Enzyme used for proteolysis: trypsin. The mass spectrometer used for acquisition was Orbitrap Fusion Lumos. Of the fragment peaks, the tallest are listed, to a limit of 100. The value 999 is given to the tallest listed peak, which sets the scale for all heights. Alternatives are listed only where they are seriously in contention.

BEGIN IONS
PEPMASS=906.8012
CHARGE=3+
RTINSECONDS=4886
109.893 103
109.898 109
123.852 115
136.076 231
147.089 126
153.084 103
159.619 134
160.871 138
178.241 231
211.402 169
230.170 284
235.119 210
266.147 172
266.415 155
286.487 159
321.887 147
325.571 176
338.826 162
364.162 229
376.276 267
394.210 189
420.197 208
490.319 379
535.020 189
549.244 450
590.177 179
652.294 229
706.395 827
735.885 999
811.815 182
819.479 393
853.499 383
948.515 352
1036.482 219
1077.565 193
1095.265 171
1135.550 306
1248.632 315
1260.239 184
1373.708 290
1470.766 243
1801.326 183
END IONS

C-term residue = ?
K (lysine).

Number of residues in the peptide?
The peptide has 22 residues.

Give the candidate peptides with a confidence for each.
1. GQPHEPQVYVLPPAQEELSENK[+229.1629], probability 99%

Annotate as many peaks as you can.
y11^2 = 735.885; y4 = 706.395; b5 = 549.244; y5 = 819.479; y2 = 490.319; y6 = 948.515; b11 = 1248.632; b10 = 1135.550; y10 = 1373.708; cleaved tag = 230.170; y1 = 376.276; y11 = 1470.766; Imm-Y = 136.076; int. PHE = 364.162; int. PPAQEE = 652.294; b9 = 1036.482; int. PH = 235.119; b4 = 420.197; y7 = 1077.565; int. PPAQ = 394.210

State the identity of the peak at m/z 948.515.
m/z 948.515 corresponds to y6, i.e. the last 6 residues (ELSENK), charge 1+.

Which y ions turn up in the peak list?
y1, y2, y4, y5, y6, y7, y10 and y11.

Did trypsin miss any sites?
None were missed.